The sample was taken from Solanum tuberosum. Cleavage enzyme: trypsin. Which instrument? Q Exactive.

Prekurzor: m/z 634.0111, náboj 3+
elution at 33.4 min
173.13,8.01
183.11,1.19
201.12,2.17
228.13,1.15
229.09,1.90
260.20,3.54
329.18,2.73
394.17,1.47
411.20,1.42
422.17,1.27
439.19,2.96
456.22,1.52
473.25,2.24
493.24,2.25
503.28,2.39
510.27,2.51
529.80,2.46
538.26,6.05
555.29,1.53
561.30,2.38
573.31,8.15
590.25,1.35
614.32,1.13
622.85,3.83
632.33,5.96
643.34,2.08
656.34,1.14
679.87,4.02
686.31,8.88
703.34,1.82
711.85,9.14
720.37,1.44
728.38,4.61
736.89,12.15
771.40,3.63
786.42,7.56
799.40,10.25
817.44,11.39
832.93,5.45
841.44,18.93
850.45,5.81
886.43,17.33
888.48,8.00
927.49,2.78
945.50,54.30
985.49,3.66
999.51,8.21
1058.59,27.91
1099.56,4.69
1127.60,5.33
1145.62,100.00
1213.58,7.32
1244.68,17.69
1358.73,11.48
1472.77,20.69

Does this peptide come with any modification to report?
Yes, the following: carbamidomethylation on K12.

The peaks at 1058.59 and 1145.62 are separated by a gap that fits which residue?
Between the peaks lies a gap of 87.03, matching serine (S), for which the residue mass is 87.03.

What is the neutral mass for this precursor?
1899.011 Da, which is the difference m/z − 1.00728 multiplied by 3.

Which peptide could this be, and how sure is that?
#1 TVQVNNVSLGAK(+57.02)EQDIK (prob. 0.90)

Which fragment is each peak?
y10	1145.62
y8	945.50
y9	1058.59
y13	1472.77
y15-H2O²⁺	841.44
y11	1244.68
y13²⁺	736.89
y12	1358.73
y6	817.44
y10²⁺	573.31
a2	173.13
y7	888.48
y14²⁺	786.42
y5	632.33
y15²⁺	850.45
y10-H2O	1127.60
y13-NH3²⁺	728.38
y12²⁺	679.87
y11²⁺	622.85
y2	260.20
y8-H2O	927.49
b3	329.18
y9²⁺	529.80
y4	503.28
y8²⁺	473.25
b2	201.12
int. NN	229.09
int. QVNN	456.22
b2-H2O	183.11
int. VQ	228.13
b6	656.34
y5-H2O	614.32

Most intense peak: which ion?
The peak at m/z 1145.62 belongs to y10, i.e. the last 10 residues (SLGAKEQDIK), charge 1+.